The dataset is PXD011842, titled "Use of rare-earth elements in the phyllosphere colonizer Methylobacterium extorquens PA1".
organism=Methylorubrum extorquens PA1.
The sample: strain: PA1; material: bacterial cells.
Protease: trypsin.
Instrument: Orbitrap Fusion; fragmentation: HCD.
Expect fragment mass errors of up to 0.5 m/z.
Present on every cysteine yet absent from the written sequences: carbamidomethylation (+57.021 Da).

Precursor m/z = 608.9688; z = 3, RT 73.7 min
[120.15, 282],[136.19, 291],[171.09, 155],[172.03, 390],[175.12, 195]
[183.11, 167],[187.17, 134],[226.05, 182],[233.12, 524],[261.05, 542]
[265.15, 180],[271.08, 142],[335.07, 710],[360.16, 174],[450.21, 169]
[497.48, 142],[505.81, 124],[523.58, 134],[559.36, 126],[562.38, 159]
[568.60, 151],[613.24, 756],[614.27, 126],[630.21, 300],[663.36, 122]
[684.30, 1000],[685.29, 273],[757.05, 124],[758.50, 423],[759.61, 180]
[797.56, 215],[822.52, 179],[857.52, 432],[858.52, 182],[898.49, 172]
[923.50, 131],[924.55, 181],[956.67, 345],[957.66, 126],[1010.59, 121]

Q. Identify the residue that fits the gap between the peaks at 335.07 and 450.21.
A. The residue mass of aspartate (D) is 115.03, which matches the gap of 115.14.

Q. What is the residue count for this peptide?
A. A total of 17 residues.

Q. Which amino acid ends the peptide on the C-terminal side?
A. Arginine (R).

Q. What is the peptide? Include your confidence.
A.
1) GNVNTLSAVATLAYDCR	0.99

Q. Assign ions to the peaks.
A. 175.12 y1 +R, 335.07 y2 +C, 450.21 y3 +D, 613.24 y4 +Y, 684.30 y5 +A, 898.49 y7 +TL, 172.03 b2 +GN, 271.08 b3 +V, 505.81 b11-H2O^2, 562.38 b12-H2O^2, 614.27 y4 13C, 685.29 y5 13C

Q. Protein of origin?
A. Putative lytic murein transglycosylase (TK0001_5122, A0A2N9AWJ9), residues 139 to 155; number of other genes with the same peptide: 2.

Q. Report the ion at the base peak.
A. The peak at m/z 684.30 belongs to y5, i.e. the last 5 residues (AYDCR), charge 1+.

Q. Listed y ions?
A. y1, y2, y3, y4, y5 and y7.

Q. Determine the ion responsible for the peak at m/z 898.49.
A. That peak, m/z 898.49, is y7: the last 7 residues (TLAYDCR), charge 1+.